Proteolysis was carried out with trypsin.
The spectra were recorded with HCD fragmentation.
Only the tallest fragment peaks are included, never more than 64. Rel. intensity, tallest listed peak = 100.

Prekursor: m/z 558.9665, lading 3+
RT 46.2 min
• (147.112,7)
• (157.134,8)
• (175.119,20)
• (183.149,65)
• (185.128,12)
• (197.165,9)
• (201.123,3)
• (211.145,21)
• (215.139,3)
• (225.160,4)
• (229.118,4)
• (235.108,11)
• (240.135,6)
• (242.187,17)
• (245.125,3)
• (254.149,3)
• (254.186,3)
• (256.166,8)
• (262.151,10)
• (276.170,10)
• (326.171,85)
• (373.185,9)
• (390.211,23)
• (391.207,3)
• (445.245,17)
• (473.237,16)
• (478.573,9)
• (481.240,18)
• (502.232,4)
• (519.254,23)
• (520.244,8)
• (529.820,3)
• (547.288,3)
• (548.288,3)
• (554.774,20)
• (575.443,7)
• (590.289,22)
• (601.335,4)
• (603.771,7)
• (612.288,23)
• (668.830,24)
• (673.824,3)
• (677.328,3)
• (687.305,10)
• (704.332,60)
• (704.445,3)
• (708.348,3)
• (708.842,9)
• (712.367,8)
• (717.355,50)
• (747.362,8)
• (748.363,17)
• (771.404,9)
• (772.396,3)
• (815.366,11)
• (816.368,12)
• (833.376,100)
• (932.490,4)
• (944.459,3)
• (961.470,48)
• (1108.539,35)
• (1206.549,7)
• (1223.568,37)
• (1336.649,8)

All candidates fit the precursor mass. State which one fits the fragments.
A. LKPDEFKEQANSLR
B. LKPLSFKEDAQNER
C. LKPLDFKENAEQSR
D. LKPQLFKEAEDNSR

C
Matched b and y ions stand at 5 for A, 7 for B, 17 for C and 6 for D.

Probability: 99%
Annotated peaks: 175.119 -> y1; 262.151 -> y2; 390.211 -> y3; 519.254 -> y4; 590.289 -> y5; 704.332 -> y6; 833.376 -> y7; 961.470 -> y8; 481.240 -> y8++; 1108.539 -> y9; 554.774 -> y9++; 1223.568 -> y10; 612.288 -> y10++; 1336.649 -> y11; 668.830 -> y11++; 717.355 -> y12++; 478.573 -> y12+++; 242.187 -> b2; 245.125 -> y2-NH3; 373.185 -> y3-NH3; 687.305 -> y6-NH3; 815.366 -> y7-H2O; 1206.549 -> y10-NH3; 603.771 -> y10-NH3++; 708.348 -> y12-H2O++; 708.842 -> y12-NH3++; 772.396 -> y13-H2O++; 225.160 -> b2-NH3; 183.149 -> internal-PL-CO; 201.123 -> internal-LD-CO; 211.145 -> internal-PL; 229.118 -> internal-LD; 276.170 -> internal-FK; 326.171 -> internal-PLD; 473.237 -> internal-PLDF; 520.244 -> internal-DFKE; 601.335 -> internal-PLDFK